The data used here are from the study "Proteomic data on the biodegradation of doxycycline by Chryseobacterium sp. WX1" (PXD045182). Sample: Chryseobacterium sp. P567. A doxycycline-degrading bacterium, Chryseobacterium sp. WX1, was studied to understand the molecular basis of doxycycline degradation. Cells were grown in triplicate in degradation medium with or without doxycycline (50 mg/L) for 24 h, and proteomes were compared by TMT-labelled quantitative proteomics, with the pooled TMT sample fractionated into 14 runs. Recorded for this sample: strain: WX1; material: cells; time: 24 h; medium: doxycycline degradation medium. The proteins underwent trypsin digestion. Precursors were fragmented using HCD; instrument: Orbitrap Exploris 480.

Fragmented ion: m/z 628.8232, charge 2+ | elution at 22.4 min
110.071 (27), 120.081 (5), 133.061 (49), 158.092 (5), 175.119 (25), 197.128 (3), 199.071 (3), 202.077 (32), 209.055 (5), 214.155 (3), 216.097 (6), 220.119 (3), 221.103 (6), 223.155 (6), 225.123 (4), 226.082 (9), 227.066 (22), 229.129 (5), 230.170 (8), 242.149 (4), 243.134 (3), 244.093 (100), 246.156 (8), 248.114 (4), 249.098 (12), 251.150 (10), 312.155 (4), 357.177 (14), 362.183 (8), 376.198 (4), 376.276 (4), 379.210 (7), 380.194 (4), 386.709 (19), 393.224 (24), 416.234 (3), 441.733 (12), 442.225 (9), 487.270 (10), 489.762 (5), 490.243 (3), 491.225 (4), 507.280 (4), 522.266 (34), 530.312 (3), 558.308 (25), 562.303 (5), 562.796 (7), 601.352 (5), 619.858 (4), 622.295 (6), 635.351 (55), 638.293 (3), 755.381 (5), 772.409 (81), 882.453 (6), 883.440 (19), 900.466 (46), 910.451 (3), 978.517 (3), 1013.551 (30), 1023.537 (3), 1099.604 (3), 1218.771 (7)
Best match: DQLQHLEFAR (99%)
Modified residues: none
Elemental formula: C55H85N17O17
Calculated monoisotopic mass: 1255.6309 Da
Mass error: +0.7 ppm
Explained intensity: 75%
Bond coverage: 8 of 9
Measured neutral mass: 1255.632 Da
Matched peaks:
110.071 27 Imm-H
120.081 5 Imm-F
133.061 49 unassigned
158.092 5 y1-NH3
175.119 25 y1
197.128 3 unassigned
199.071 3 unassigned
202.077 32 unassigned
209.055 5 unassigned
214.155 3 internal QL-CO
216.097 6 a2
220.119 3 unassigned
221.103 6 unassigned
223.155 6 internal HL-CO
225.123 4 internal LE-H2O
226.082 9 b2-H2O
227.066 22 b2-NH3
229.129 5 y2-NH3
230.170 8 unassigned
242.149 4 internal QL
243.134 3 internal LE
244.093 100 b2
246.156 8 y2
248.114 4 unassigned
249.098 12 unassigned
251.150 10 internal HL
312.155 4 unassigned
357.177 14 b3
362.183 8 internal HLE-H2O
376.198 4 y3-NH3
376.276 4 unassigned
379.210 7 internal LQH
380.194 4 internal HLE
386.709 19 y6++
393.224 24 y3
416.234 3 unassigned
441.733 12 y7-H2O++
442.225 9 y7-NH3++
487.270 10 unassigned
489.762 5 unassigned
490.243 3 unassigned
491.225 4 unassigned
507.280 4 y8++
522.266 34 y4
530.312 3 unassigned
558.308 25 unassigned
562.303 5 y9-H2O++
562.796 7 y9-NH3++
601.352 5 unassigned
619.858 4 unassigned
622.295 6 b5
635.351 55 y5
638.293 3 unassigned
755.381 5 y6-NH3
772.409 81 y6
882.453 6 y7-H2O
883.440 19 y7-NH3
900.466 46 y7
910.451 3 unassigned
978.517 3 unassigned
1013.551 30 y8
1023.537 3 unassigned
1099.604 3 unassigned
1218.771 7 unassigned